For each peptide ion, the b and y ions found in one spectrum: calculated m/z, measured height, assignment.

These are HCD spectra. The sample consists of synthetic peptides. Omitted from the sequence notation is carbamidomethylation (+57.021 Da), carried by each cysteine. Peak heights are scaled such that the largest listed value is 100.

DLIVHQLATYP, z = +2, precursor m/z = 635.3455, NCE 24
116.071 100 y1
229.118 8 b2
279.134 41 y2
342.202 3 b3
380.182 2 y3
410.240 2 b7++
445.758 4 b8++
451.219 2 y4
496.282 11 b9++
577.814 4 b10++
578.330 4 b5
706.388 8 b6
819.472 15 b7
890.509 28 b8
991.557 49 b9
1041.573 2 y9
1154.620 22 b10

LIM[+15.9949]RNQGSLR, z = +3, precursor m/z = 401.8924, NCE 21
175.119 1 y1
227.175 8 b2
265.660 1 b4++
288.203 1 y2
322.681 2 b5++
374.211 1 b3
375.235 2 y3
386.710 2 b6++
415.733 5 y7++
432.257 8 y4
489.251 100 y8++
545.793 34 y9++
560.315 1 y5
644.355 1 b5
674.358 1 y6

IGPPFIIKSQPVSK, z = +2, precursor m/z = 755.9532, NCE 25
147.113 4 y1
171.113 1 b2
234.145 10 y2
268.166 2 b3
365.218 2 b4
430.266 11 y4
512.287 4 b5
558.325 1 y5
622.374 4 y11++
625.371 8 b6
639.384 1 b12++
645.357 6 y6
670.900 100 y12++
699.411 30 y13++
738.455 5 b7
773.452 9 y7
866.550 2 b8
886.536 8 y8
999.620 5 y9
1081.641 6 b10
1146.688 3 y10
1243.741 13 y11
1277.762 4 b12
1364.794 1 b13

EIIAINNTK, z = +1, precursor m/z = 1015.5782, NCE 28
243.134 14 b2
356.218 30 b3
362.203 23 y3
427.255 82 b4
476.246 100 y4
540.339 22 b5
589.330 45 y5
660.367 59 y6
773.452 28 y7
869.473 8 b8

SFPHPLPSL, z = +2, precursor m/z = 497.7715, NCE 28
110.071 1 Imm-H
132.102 34 y1
219.134 14 y2
235.108 30 b2
235.113 30 b4++
316.187 74 y3
340.182 6 b6++
380.721 4 y7++
388.708 3 b7++
429.271 2 y4
432.224 1 b8++
469.219 24 b4
526.324 33 y5
566.272 6 b5
663.382 4 y6
679.356 64 b6
760.435 100 y7
776.409 4 b7
863.441 33 b8

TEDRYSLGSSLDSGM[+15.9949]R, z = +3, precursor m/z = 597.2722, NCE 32
175.119 11 y1
231.098 11 b2
347.663 4 y6++
376.664 5 b6++
379.176 14 y3
433.206 3 b7++
461.717 3 b8++
466.208 48 y4
502.226 7 b4
505.233 3 b9++
581.235 100 y5
665.289 5 b5
694.319 24 y6
722.846 2 y13++
752.321 32 b6
780.360 9 y14++
781.351 20 y7
865.405 26 b7
868.383 8 y8
922.427 29 b8
925.404 13 y9
1009.458 15 b9
1096.491 19 b10

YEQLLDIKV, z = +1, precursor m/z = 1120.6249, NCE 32
246.181 21 y2
293.113 23 b2
359.265 14 y3
421.172 100 b3
474.292 18 y4
534.256 53 b4
587.376 15 y5
647.340 24 b5
700.460 7 y6
762.367 61 b6
828.519 5 y7
875.451 13 b7
957.562 2 y8
1003.546 2 b8

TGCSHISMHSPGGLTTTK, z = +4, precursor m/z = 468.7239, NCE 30
147.113 38 y1
159.076 24 b2
248.160 18 y2
272.103 5 b5++
337.809 5 b9+++
349.208 14 y3
387.721 100 y8++
431.237 15 y9++
450.256 20 y4
499.767 5 y10++
506.210 14 b9++
518.596 3 y15+++
543.198 4 b5
549.726 20 b10++
571.940 6 y16+++
590.947 50 y17+++
608.803 13 y12++
620.361 14 y6
655.274 12 b13++
665.345 14 y13++
677.383 57 y7
733.875 5 y14++
774.436 99 y8
777.391 11 y15++
861.468 26 y9
874.355 11 b8

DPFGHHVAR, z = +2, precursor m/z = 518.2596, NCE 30
175.119 13 y1
213.087 10 b2
246.156 7 y2
310.175 6 y5++
338.686 11 y6++
345.224 9 y3
360.155 2 b3
412.220 20 y7++
417.177 3 b4
460.746 100 y8++
482.283 25 y4
554.236 3 b5
619.342 11 y5
676.364 37 y6
691.295 3 b6
790.363 1 b7
823.432 17 y7

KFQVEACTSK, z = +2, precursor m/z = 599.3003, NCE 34
147.113 41 y1
234.145 35 y2
276.171 30 b2
335.193 19 y3
404.229 24 b3
495.223 30 y4
503.298 12 b4
566.260 51 y5
695.303 77 y6
703.377 18 b6
794.371 87 y7
863.408 10 b7
922.430 100 y8
964.456 9 b8
1069.498 91 y9